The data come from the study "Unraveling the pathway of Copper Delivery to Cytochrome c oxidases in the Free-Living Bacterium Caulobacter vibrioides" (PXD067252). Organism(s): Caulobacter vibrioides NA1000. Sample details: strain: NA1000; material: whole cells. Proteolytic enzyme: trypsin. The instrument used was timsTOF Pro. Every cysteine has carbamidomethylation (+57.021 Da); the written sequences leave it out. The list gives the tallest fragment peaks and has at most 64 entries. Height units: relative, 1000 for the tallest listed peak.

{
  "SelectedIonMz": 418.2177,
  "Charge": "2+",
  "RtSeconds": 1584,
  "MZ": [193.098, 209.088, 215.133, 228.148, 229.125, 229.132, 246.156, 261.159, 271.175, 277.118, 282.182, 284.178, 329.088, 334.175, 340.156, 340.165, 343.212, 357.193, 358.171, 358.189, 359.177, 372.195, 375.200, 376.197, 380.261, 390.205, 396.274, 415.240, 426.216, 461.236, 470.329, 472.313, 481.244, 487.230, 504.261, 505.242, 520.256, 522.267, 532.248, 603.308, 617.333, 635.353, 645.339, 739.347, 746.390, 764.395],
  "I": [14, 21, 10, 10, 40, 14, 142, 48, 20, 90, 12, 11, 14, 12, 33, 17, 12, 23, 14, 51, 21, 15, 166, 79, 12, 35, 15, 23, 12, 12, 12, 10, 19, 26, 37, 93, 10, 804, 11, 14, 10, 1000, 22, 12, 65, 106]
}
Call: AELFEAR
Certainty: 99%
Also possible: -
PTMs: none | Theoretical neutral mass: 834.4236 Da | Precursor mass error: -3.3 ppm | Explained intensity: 83% | Bond coverage: 5 of 6 | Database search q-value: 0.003 | Protein match: DNA-directed RNA polymerase subunit beta' (rpoC, Q9AAU1) | Location: 1133-1139 | Organism: Caulobacter vibrioides | Measured neutral mass: 834.421 Da | Order taken from the database: A6-R7
Fragment annotation:
mz,ion
246.156,y2
375.200,y3
522.267,y4
635.353,y5
764.395,y6
461.236,b4
228.148,y2-H2O
229.132,y2-NH3
357.193,y3-H2O
358.171,y3-NH3
504.261,y4-H2O
505.242,y4-NH3
617.333,y5-H2O
746.390,y6-H2O
261.159,int. LF
277.118,int. FE
372.195,int. ELF-H2O
390.205,int. ELF